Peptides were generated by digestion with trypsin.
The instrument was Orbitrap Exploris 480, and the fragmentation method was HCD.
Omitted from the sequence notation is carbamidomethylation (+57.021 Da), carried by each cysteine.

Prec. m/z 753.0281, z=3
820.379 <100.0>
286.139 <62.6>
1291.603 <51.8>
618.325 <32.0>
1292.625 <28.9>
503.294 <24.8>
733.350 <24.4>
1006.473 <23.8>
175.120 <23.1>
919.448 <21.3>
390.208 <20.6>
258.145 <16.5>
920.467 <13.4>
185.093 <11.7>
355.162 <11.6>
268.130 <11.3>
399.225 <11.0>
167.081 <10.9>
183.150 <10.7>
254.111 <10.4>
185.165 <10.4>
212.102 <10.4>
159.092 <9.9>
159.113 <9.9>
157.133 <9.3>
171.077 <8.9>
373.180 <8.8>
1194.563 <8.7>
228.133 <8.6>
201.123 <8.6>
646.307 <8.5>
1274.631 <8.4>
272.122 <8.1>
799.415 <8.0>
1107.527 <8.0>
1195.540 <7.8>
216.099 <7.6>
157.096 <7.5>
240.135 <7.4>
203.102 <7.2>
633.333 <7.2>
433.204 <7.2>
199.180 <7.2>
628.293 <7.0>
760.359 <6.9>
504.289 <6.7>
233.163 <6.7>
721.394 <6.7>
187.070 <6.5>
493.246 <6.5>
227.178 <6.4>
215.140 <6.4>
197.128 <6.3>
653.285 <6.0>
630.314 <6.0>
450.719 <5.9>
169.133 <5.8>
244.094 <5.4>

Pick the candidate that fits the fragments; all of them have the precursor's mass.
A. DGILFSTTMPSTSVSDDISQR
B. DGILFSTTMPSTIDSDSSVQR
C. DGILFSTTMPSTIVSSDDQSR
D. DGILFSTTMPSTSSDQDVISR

Best fit: A

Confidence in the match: 0.99
Labelled peaks: 175.120 y1; 390.208 y3; 503.294 y4; 618.325 y5; 733.350 y6; 820.379 y7; 919.448 y8; 1006.473 y9; 1107.527 y10; 1194.563 y11; 1291.603 y12; 646.307 y12++; 286.139 b3; 399.225 b4; 633.333 b6; 373.180 y3-NH3; 268.130 b3-H2O; 258.145 a3; 157.096 int PS-CO; 167.081 int PS-H2O; 185.093 int PS; 199.180 int IL-CO; 201.123 int IS; 203.102 int TT; 216.099 int SQ; 227.178 int IL